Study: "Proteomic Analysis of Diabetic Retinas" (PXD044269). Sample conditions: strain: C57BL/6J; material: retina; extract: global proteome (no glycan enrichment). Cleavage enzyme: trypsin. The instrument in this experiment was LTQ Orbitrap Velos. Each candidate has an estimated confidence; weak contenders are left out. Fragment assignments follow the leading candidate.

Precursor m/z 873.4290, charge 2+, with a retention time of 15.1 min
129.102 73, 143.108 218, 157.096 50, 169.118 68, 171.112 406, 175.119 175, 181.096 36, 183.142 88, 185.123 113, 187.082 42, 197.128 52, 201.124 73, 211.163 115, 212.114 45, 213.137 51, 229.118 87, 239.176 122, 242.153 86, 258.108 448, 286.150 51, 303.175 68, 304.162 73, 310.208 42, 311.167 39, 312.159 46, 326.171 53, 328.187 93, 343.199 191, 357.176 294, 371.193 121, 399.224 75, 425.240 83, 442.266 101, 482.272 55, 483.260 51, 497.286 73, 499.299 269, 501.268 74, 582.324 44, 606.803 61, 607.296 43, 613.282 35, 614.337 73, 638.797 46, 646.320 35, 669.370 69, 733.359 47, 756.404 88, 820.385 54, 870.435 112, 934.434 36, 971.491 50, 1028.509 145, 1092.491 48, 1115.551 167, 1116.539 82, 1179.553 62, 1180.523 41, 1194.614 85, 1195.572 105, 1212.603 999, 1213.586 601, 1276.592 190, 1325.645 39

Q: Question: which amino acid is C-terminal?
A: R (arginine).

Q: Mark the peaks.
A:
175.119 y1 +R
303.175 y2 +Q
499.299 y4 +PV
733.359 y6 +SM[+15.9949]
820.385 y7 +S
934.434 y8 +N
1092.491 y10 +GT
1179.553 y11 +S
1276.592 y12 +P
638.797 y12^2
171.112 b2 +VA
242.153 b3 +A
357.176 b4 +D
286.150 y2-NH3
482.272 y4-NH3
669.370 y6-CH4SO
870.435 y8-CH4SO
971.491 y9-CH4SO
1028.509 y10-CH4SO
606.803 y12-CH4SO^2
258.108 int. AAD
326.171 int. DLP
371.193 int. AADL

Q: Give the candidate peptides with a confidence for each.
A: VAADLPSGTNSSM[+15.9949]PVQR
Reliability: 99%

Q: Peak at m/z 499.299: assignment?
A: The ion y4 gives the peak at m/z 499.299; it corresponds to the last 4 residues (PVQR), charge 1+.